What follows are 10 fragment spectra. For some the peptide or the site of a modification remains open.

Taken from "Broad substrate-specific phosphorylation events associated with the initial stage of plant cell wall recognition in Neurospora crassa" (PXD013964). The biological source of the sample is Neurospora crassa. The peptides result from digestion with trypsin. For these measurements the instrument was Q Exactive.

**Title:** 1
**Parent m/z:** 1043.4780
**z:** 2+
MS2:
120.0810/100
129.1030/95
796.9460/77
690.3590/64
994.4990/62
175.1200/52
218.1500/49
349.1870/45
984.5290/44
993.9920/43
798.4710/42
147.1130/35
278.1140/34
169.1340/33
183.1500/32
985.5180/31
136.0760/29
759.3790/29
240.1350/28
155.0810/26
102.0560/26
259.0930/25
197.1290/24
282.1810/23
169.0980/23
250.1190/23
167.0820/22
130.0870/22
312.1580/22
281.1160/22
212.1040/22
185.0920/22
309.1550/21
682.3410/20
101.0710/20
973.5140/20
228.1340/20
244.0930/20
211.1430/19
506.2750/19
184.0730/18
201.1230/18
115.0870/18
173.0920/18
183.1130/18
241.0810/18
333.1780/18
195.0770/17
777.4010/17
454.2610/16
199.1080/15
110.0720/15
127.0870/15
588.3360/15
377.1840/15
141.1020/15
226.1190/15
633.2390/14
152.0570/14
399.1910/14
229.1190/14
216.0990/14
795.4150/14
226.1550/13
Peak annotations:
175.1200	y1 +R
506.2750	y4 +PFS
690.3590	y6 +PS
173.0920	b2 +AT
633.2390	b6
759.3790	y7-H3PO4
984.5290	y9-H3PO4
155.0810	b2-H2O
993.9920	parent-H3PO4^2
102.0560	immonium E
120.0810	immonium F
994.4990	parent-H3PO4^2 iso1
Hits:
- ATSDEEIEKPKS[+79.9663]PSPFSR picked at isotope +1, weak

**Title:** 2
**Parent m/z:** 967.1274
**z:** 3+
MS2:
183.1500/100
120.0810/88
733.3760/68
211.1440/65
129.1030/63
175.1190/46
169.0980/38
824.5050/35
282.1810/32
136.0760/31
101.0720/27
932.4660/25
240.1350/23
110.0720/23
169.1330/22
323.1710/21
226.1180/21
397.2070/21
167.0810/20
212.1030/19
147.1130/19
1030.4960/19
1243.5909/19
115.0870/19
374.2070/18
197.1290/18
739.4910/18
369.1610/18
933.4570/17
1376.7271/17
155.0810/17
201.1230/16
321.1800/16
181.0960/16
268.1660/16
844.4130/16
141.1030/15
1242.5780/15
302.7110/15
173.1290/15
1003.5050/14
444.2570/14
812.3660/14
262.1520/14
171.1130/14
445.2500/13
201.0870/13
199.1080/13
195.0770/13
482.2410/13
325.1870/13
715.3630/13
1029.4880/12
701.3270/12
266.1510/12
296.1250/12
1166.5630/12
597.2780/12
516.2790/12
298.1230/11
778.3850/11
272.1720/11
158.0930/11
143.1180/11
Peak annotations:
147.1130	y1 +K
321.1800	y3 +SS
733.3760	y7
932.4660	y9 +AQ
1003.5050	y10 +A
1166.5630	y11 +Y
1376.7271	y13 +PL
129.1030	y1-H2O
715.3630	y7-H2O
844.4130	y8-NH3
298.1230	b3-H3PO4
369.1610	b4-H3PO4
482.2410	b5-H3PO4
597.2780	b6-H3PO4
812.3660	b9-H3PO4
282.1810	internal PAL
374.2070	internal PLY
397.2070	internal PALD
516.2790	internal PLYAA
101.0720	immonium Q
136.0760	immonium Y
Hits:
- S[+79.9663]MPALDSAGLAM[+15.9949]PLAPLYAAQPTDVSSK picked at isotope +1, strong
- SMPALDS[+79.9663]AGLAM[+15.9949]PLAPLYAAQPTDVSSK picked at isotope +1, very weak
The doubt is over which residue is modified.
Intensity explained: 33%; Source protein: Protein BNI4 (NCU00064, Q7RX86); Order not fixed by the main ion series: S1-A15, P16-L17, A20-Q21, P22-V25

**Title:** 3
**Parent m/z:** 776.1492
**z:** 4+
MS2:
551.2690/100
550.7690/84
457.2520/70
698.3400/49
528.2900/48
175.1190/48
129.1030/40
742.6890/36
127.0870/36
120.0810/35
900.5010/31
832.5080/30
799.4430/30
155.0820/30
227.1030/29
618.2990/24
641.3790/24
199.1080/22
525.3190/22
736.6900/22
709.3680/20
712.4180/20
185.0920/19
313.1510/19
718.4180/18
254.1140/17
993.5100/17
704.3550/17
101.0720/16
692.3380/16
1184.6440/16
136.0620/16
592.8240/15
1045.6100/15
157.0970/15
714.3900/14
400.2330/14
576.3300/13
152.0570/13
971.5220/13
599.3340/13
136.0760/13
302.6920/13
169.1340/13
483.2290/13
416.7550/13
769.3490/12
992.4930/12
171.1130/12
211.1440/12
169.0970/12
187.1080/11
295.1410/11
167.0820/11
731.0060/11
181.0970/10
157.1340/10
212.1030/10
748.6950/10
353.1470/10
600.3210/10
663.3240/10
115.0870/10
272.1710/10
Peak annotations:
175.1190	y1 +R
400.2330	y4 +PGA
457.2520	y5 +G
528.2900	y6 +A
641.3790	y7 +L
712.4180	y8 +A
799.4430	y9 +S
900.5010	y10 +T
971.5220	y11 +A
769.3490	y16^2
714.3900	b7
992.4930	b20-H2O^2
212.1030	internal GPG
295.1410	internal PSQ-H2O
313.1510	internal PSQ
101.0720	immonium Q
Hits:
- KAIQN[+0.9840]GTPLSPTLAGIS[+79.9663]SPSQATSALAGPGAR picked at isotope +1, weak
- KAIQNGT[+79.9663]PLSPTLAGISSPSQATSALAGPGAR picked at isotope +2, very weak
- KAIQNGTPLS[+79.9663]PTLAGISSPSQATSALAGPGAR picked at isotope +2, very weak

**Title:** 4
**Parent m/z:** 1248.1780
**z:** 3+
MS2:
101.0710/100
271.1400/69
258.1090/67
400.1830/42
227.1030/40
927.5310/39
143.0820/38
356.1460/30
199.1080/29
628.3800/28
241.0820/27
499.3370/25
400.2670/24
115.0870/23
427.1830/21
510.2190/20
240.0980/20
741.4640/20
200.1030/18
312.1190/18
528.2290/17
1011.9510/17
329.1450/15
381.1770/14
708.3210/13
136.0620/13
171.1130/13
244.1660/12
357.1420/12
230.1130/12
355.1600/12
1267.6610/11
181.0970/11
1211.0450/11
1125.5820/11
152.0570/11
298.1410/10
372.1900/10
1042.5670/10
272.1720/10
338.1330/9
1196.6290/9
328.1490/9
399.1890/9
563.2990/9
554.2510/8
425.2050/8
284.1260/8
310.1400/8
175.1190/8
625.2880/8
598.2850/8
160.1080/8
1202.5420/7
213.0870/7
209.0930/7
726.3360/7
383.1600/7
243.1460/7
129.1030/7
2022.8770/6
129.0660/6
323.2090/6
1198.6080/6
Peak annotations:
244.1660	y2 +PK
400.2670	y3 +R
499.3370	y4 +V
628.3800	y5 +E
741.4640	y6 +I
927.5310	y8 +GE
143.0820	b2 +AA
271.1400	b3 +Q
400.1830	b4 +E
598.2850	b6 +PT
129.1030	y1-H2O
563.2990	y10-H3PO4^2
1196.6290	y11-H3PO4
1267.6610	y12-H3PO4
383.1600	b4-NH3
115.0870	a2
243.1460	a3
372.1900	a4
258.1090	internal DAA
298.1410	internal PEA
310.1400	internal EPT-H2O
328.1490	internal EPT
329.1450	internal AQE
338.1330	internal PEE-H2O
355.1600	internal QEP
356.1460	internal PEE
399.1890	internal PEAT
425.2050	internal EPTP
427.1830	internal PEEA
554.2510	internal PTPEE
625.2880	internal PTPEEA
101.0710	immonium Q
Hits:
- AAQEPTPEEAT[+79.9663]PEATPDSDEDDAAT[+79.9663]DGEIEVRPK picked at isotope +1, weak
- AAQEPTPEEATPEAT[+79.9663]PDSDEDDAAT[+79.9663]DGEIEVRPK picked at isotope +1, very weak
- AAQEPTPEEATPEATPDS[+79.9663]DEDDAAT[+79.9663]DGEIEVRPK picked at isotope +1, very weak
The doubt is over which residue is modified.
Source protein: SWIB/MDM2 domain-containing protein (NCU02204, Q7S468)

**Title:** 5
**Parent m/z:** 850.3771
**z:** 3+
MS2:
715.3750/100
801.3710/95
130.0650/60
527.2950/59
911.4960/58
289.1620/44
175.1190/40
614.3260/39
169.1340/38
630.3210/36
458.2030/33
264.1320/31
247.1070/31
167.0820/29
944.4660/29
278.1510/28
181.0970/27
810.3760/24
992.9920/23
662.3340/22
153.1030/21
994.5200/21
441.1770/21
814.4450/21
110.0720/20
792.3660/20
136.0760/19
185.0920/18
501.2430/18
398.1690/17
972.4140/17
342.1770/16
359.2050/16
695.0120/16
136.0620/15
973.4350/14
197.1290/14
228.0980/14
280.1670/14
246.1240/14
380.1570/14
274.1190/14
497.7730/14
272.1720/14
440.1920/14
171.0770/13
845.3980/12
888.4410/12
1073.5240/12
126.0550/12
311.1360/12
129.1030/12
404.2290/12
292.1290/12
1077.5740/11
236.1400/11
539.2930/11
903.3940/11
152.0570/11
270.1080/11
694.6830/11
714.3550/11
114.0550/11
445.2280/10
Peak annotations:
175.1190	y1 +R
359.2050	y3 +PS
527.2950	y5 +PA
614.3260	y6 +S
715.3750	y7 +T
814.4450	y8 +V
911.4960	y9 +P
292.1290	b2 +QY
342.1770	y3-NH3
497.7730	y10-H3PO4^2
274.1190	b2-H2O
264.1320	a2
110.0720	immonium H
136.0760	immonium Y
Hits:
- QYTT[+79.9663]PPHTFTTTT[+79.9663]PVTSPAPSR picked at isotope +1, weak
- QYT[+79.9663]TPPHTFTTTT[+79.9663]PVTSPAPSR picked at isotope +1, very weak
- QYTTPPHTFT[+79.9663]TTT[+79.9663]PVTSPAPSR picked at isotope +1, very weak
The doubt is over which residue is modified.

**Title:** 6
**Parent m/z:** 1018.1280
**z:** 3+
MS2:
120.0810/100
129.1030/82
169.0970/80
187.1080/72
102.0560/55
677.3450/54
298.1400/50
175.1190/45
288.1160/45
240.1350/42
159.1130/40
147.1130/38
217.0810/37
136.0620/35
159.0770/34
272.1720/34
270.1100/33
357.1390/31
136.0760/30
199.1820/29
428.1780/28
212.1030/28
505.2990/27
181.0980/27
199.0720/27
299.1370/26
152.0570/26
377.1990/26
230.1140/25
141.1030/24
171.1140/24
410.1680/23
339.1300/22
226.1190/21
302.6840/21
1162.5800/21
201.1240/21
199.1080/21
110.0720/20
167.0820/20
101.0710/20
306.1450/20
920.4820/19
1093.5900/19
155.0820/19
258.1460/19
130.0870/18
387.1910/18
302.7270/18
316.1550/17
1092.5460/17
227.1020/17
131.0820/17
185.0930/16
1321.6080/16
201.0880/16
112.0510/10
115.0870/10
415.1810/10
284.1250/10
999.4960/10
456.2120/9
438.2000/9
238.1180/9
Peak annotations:
147.1130	y1 +K
377.1990	y3 +TE
505.2990	y4 +K
677.3450	y6 +GD
1092.5460	y10
1321.6080	y12 +ND
187.1080	b2 +VS
316.1550	b3 +E
387.1910	b4 +A
129.1030	y1-H2O
130.0870	y1-NH3
258.1460	y2-H2O
169.0970	b2-H2O
298.1400	b3-H2O
456.2120	b5-H2O
159.1130	a2
212.1030	internal ASA-H2O
230.1140	internal ASA
306.1450	internal SAF
102.0560	immonium E
120.0810	immonium F
Hits:
- VSEASAFSAASLDDVS[+79.9663]LNDNSTIGDKTEK picked at isotope +1, very weak
- VSEASAFS[+79.9663]AASLDDVSLNDNSTIGDKTEK picked at isotope +1, very weak
- VSEASAFSAAS[+79.9663]LDDVSLNDNSTIGDKTEK picked at isotope +1, very weak
- VSEAS[+79.9663]AFSAASLDDVSLNDNSTIGDKTEK picked at isotope +1, very weak
The doubt is over which residue is modified.
Source protein: GTPase-activating protein GYP5 (NCU08499, Q7RUP0)

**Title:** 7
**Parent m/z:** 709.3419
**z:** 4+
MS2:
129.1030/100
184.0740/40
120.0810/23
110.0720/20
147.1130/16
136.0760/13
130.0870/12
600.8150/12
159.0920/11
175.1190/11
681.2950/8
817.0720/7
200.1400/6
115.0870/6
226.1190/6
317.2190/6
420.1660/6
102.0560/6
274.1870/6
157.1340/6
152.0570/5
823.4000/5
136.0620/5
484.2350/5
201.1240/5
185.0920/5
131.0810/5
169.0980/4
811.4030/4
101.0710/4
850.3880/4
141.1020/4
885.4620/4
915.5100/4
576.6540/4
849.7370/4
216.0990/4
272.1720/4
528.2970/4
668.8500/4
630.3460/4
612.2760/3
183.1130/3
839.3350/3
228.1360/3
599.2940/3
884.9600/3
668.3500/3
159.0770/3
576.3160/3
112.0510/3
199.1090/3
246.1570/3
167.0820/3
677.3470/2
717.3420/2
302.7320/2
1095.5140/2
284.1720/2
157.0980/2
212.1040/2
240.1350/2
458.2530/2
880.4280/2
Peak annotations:
147.1130	y1 +K
317.2190	y3 +GL
630.3460	y6 +PSE
600.8150	y11^2
884.9600	y17^2
849.7370	y24^3
159.0770	b2 +SA
129.1030	y1-H2O
130.0870	y1-NH3
1095.5140	y20-NH3^2
880.4280	b9-H2O
484.2350	b10-H3PO4^2
131.0810	a2
102.0560	immonium E
885.4620	y17^2 iso1
Hits:
- SAKPEGGRDS[+79.9663]PALTADERPSTPSEGLK picked at isotope +1, moderate
- S[+79.9663]AKPEGGRDSPALTADERPSTPSEGLK picked at isotope +1, very weak
The doubt is over which residue is modified.
Source protein: Endosomal peripheral membrane protein (NCU05634, Q7S5S4)

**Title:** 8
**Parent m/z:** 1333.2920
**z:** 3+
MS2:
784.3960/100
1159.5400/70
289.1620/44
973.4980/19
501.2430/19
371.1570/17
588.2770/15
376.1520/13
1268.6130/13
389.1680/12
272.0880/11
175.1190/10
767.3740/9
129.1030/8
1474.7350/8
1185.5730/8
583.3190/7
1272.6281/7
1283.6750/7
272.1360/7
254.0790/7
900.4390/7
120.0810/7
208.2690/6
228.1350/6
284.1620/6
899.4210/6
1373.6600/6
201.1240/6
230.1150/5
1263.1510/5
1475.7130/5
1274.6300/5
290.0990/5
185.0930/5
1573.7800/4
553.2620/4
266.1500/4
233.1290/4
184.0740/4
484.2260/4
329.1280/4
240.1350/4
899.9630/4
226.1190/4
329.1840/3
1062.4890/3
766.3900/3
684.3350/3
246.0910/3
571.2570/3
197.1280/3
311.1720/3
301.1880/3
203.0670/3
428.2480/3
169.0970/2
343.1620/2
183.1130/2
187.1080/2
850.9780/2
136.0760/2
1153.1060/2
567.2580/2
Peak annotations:
175.1190	y1 +R
289.1620	y2 +N
501.2430	y4 +PD
588.2770	y5 +S
784.3960	y7 +PV
899.4210	y8 +D
1062.4890	y9 +Y
1159.5400	y10 +P
1272.6281	y11 +I
1373.6600	y12 +T
1474.7350	y13 +T
1573.7800	y14 +V
203.0670	b2 +DS
290.0990	b3 +S
389.1680	b4 +V
973.4980	b9
1185.5730	b11 +PD
272.1360	y2-NH3
571.2570	y5-NH3
766.3900	y7-H2O
767.3740	y7-NH3
272.0880	b3-H2O
371.1570	b4-H2O
1268.6130	b12-H3PO4
169.0970	internal SV-H2O
183.1130	internal IS-H2O
185.0930	internal SP
187.1080	internal SV
197.1280	internal PV
201.1240	internal IS
228.1350	internal LN
230.1150	internal TAG
246.0910	internal NM
266.1500	internal PVS-H2O
284.1620	internal PVS
329.1840	internal TAGV
376.1520	internal PYD
136.0760	immonium Y
Hits:
- DSSVISLDRPDT[+79.9663]PESGLNMTAGVVTTIPYDPVSPDNR picked at isotope +2, moderate
- DSSVISLDRPDTPES[+79.9663]GLNMTAGVVTTIPYDPVSPDNR picked at isotope +2, very weak
- DSSVISLDRPDTPESGLNMT[+79.9663]AGVVTTIPYDPVSPDNR picked at isotope +2, very weak
The doubt is over which residue is modified.
Source protein: Cytokinesis protein sepA (bni1, Q7RWH7)

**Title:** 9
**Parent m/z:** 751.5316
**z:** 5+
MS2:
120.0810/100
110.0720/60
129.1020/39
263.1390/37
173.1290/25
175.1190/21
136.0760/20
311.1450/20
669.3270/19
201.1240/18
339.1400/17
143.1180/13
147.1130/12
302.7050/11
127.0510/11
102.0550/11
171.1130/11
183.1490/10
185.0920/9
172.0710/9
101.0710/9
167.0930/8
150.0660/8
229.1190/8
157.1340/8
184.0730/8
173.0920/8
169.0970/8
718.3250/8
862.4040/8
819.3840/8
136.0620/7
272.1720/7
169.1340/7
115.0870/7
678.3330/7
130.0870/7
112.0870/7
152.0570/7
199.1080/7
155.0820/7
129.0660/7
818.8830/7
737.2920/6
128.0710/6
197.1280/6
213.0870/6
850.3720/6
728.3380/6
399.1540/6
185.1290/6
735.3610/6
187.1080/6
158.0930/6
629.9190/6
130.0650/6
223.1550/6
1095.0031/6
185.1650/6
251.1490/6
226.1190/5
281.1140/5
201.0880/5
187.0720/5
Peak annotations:
175.1190	y1 +R
735.3610	y6
718.3250	y11^2
339.1400	b4
737.2920	b8
850.3720	b9 +L
158.0930	y1-NH3
669.3270	y11-H3PO4^2
818.8830	y14-H3PO4^2
862.4040	y15-H3PO4^2
127.0510	b2-H2O
184.0730	b3-H2O
311.1450	a4
399.1540	internal PDAD
101.0710	immonium Q
102.0550	immonium E
110.0720	immonium H
112.0870	immonium R-NH3
136.0760	immonium Y
819.3840	y14-H3PO4^2 iso1
Hits:
- GSGHPDADLM[+15.9949]NNKLPEHTSPSDVRDS[+79.9663]YTTEQTR picked at isotope +2, weak
- GSGHPDADLM[+15.9949]NN[+0.9840]KLPEHTSPSDVRDS[+79.9663]YTTEQTR picked at isotope +1, very weak
- GSGHPDADLM[+15.9949]NNKLPEHTSPS[+79.9663]DVRDSYTTEQTR picked at isotope +2, very weak
- GSGHPDADLM[+15.9949]N[+0.9840]NKLPEHTSPSDVRDS[+79.9663]YTTEQTR picked at isotope +1, very weak

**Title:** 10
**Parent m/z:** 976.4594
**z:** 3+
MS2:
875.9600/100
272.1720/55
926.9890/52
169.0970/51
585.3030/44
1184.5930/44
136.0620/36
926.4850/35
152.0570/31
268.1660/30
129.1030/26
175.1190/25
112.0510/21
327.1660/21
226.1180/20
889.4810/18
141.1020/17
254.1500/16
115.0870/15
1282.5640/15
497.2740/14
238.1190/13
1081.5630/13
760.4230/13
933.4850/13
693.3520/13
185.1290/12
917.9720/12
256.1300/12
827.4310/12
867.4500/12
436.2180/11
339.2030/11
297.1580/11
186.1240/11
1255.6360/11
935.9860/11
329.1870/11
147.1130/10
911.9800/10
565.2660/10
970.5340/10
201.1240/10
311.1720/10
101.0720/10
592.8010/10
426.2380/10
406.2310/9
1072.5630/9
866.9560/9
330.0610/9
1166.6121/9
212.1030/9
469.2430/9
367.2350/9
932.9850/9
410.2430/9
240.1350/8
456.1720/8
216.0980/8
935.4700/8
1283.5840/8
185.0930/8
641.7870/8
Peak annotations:
175.1190	y1 +R
272.1720	y2 +P
585.3030	y5 +PSE
970.5340	y9
827.4310	y17^2
875.9600	y18^2 +P
932.9850	y19^2 +N
1081.5630	y10-NH3
866.9560	y18-H2O^2
867.4500	y18-NH3^2
426.2380	internal TINP
101.0720	immonium Q
933.4850	y19^2 iso1
Hits:
- S[+79.9663]SSTESSTTINPPSTGAAAQGSLKPSEPR picked at isotope +2, weak
- SSS[+79.9663]TESSTTINPPSTGAAAQGSLKPSEPR picked at isotope +2, very weak
- SSST[+79.9663]ESSTTINPPSTGAAAQGSLKPSEPR picked at isotope +2, very weak
- SS[+79.9663]STESSTTINPPSTGAAAQGSLKPSEPR picked at isotope +2, very weak
The doubt is over which residue is modified.